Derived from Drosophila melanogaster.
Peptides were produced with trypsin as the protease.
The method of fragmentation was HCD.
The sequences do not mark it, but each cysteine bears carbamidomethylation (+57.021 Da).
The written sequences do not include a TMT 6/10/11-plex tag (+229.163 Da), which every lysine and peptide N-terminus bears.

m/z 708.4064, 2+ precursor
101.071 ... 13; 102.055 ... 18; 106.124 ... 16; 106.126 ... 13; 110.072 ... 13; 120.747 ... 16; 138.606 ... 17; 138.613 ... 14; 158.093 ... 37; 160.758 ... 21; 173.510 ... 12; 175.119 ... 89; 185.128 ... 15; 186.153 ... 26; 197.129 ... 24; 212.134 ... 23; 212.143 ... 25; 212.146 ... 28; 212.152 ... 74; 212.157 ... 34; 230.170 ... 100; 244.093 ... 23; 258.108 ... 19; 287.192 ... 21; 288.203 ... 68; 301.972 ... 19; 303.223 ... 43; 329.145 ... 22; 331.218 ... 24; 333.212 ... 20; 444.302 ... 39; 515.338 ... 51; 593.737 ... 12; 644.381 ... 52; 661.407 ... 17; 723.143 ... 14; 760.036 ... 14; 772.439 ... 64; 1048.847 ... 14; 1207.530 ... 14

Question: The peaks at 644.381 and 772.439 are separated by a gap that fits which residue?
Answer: Difference 128.058, in line with glutamine (Q) (residue mass 128.059).

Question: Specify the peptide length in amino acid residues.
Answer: 10 residues in total.

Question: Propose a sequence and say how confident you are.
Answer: TLAEQINELR (confidence 0.99)

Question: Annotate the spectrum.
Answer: 175.119 is y1 | 288.203 is y2 | 331.218 is b1 | 444.302 is b2 | 515.338 is b3 | 644.381 is b4 | 772.439 is b5 | 158.093 is y1-NH3 | 303.223 is a1 | 329.145 is internal AEQ | 101.071 is imm Q | 102.055 is imm E | 230.170 is tag ion

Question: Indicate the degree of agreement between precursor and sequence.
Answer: 0.0 ppm, based on a calculated m/z of 708.4064.

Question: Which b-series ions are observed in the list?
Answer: b1, b2, b3, b4 and b5.

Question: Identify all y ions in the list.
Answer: y1 and y2.

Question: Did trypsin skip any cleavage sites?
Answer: No site was missed.